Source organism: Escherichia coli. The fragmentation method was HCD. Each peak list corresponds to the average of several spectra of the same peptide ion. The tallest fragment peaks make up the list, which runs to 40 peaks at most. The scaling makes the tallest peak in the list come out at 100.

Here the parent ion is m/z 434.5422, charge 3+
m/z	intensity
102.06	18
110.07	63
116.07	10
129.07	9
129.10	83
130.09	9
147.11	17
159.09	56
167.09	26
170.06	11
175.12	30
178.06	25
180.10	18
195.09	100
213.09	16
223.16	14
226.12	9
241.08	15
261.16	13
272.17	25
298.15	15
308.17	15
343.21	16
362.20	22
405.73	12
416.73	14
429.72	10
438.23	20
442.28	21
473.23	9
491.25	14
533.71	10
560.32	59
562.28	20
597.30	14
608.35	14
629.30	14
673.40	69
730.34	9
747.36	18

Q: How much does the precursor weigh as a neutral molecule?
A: In daltons, 1300.605, from (m/z − 1.00728) × 3.

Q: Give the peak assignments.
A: y1 at 147.11; y2 at 261.16; y3 at 362.20; y4 at 491.25; y5 at 562.28; y7 at 747.36; y8^2 at 438.23; b2 at 241.08; y1-H2O at 129.10; y1-NH3 at 130.09; y4-H2O at 473.23; y7-NH3 at 730.34; y8-NH3^2 at 429.72; a2 at 213.09; imm(E) at 102.06; imm(W) at 159.09

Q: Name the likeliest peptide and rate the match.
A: {"E[-18.0106]EWKGQAETNK": "very high, 99%"}